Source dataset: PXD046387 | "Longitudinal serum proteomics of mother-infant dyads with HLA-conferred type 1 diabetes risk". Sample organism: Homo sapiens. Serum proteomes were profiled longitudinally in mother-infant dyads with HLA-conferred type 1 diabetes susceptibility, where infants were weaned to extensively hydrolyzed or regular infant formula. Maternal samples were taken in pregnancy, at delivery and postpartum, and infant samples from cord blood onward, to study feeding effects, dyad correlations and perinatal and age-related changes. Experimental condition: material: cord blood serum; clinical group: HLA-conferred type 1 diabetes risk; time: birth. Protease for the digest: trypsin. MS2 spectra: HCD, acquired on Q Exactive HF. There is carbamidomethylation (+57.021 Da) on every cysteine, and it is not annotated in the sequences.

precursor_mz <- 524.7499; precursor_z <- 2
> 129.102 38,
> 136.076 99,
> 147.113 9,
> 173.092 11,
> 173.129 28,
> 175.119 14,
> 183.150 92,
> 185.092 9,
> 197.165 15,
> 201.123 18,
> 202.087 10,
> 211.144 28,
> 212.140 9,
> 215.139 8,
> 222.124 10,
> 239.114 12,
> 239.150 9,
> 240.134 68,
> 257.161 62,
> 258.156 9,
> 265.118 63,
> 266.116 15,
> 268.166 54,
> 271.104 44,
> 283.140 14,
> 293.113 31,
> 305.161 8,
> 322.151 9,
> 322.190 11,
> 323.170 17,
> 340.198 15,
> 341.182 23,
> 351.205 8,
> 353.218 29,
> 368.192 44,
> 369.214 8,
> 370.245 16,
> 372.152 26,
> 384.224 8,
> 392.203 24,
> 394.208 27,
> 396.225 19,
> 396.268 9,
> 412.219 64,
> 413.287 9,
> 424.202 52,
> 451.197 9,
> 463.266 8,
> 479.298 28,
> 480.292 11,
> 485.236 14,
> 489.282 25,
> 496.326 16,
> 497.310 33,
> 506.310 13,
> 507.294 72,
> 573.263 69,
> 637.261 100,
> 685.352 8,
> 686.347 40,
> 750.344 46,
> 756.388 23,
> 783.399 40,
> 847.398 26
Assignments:
m/z 271.104: y2 +HD
m/z 372.152: y3 +T
m/z 485.236: y4 +L
m/z 685.352: y6 +SI
m/z 756.388: y7 +A
m/z 293.113: b2 +YE
m/z 265.118: a2
m/z 136.076: imm Y
Candidate: YEASILTHD - favoured